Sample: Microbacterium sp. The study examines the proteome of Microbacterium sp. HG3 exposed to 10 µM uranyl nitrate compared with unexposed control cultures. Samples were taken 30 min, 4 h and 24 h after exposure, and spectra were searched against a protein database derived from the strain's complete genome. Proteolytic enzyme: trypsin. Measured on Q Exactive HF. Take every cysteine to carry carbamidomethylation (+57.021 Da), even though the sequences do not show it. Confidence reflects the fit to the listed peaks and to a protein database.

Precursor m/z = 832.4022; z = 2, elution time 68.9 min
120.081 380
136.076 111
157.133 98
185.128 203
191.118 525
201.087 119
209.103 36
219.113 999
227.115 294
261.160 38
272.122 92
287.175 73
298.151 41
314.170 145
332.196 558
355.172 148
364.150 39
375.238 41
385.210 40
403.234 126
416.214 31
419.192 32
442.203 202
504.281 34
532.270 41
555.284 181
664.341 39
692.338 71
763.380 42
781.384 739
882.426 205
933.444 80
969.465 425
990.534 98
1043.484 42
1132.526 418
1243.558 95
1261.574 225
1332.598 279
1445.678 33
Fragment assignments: 120.08: Imm-F; 136.08: Imm-Y; 157.13: int(LA-CO); 185.13: int(LA); 191.12: a2; 201.09: int(AE); 209.10: y2-H2O; 219.11: b2; 227.12: y2; 261.16: int(FL); 298.15: y3; 314.17: int(LAE); 332.20: b3; 355.17: y4; 364.15: int(AEY); 375.24: a4; 403.23: b4; 442.20: y5; 504.28: a5; 532.27: b5; 555.28: y6; 763.38: y8-H2O; 781.38: y8; 882.43: y9; 969.47: y10; 1132.53: y11; 1243.56: y12-H2O; 1261.57: y12; 1332.60: y13; 1445.68: y14
Call: AFLAEYSTPELSGAHA
Certainty: firm
Modifications: none
Molecular formula: C75H110N18O25
Neutral mass: 1662.790 Da
Order taken from the database: A1-F2, P9-E10, H15-A16